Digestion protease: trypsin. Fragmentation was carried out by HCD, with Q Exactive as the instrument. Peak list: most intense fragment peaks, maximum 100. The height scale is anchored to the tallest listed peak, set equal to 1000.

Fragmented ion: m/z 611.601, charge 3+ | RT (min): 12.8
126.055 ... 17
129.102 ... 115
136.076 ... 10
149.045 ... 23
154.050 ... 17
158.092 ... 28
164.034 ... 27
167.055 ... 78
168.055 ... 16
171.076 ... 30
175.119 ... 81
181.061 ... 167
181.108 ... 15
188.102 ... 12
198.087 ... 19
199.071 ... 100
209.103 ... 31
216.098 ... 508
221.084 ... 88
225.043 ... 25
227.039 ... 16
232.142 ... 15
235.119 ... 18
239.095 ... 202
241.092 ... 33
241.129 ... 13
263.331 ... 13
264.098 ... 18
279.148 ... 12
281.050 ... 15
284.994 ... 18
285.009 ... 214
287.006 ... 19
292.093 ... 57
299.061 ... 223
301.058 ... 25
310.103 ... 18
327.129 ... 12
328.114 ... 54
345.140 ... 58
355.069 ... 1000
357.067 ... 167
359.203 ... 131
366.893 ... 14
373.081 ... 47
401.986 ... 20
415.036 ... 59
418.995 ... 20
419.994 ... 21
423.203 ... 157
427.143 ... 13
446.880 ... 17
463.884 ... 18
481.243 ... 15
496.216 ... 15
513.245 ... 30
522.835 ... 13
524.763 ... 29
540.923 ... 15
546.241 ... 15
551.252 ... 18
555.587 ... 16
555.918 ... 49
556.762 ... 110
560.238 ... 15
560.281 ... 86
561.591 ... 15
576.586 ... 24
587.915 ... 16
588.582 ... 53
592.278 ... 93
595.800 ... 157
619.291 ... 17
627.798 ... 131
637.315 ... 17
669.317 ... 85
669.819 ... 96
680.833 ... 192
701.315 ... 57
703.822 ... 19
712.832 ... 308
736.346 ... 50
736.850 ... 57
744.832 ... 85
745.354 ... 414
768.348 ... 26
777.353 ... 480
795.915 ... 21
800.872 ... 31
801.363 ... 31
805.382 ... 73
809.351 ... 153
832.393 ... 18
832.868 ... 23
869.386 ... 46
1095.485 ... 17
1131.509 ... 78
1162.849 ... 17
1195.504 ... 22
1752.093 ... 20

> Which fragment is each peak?
136.076 imm Y, 158.092 y1-NH3+, 175.119 y1+, 188.102 a2+, 198.087 b2-H2O+, 199.071 b2-NH3+, 216.098 b2+, 327.129 b3-H2O+, 328.114 b3-NH3+, 345.140 b3+, 359.203 y3-CH4SO+, 423.203 y3+, 481.243 y8-CH4SO++, 513.245 y8++, 524.763 y9-CH4SO++, 556.762 y9++, 560.281 y10-CH4SO++, 592.278 y10++, 595.800 y11-CH4SO++, 627.798 y11++, 669.317 y12-CH4SO++, 669.819 y12-CH4SO++ isotope, 701.315 y12++, 712.832 y13-CH4SO++, 744.832 y13++, 777.353 y14-CH4SO++, 805.382 y7-CH4SO+, 809.351 y14++, 869.386 y7+, 1095.485 y9-NH3+

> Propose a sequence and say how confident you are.
SQESM(ox)AASRPYADTM(ox)R - confident, 99%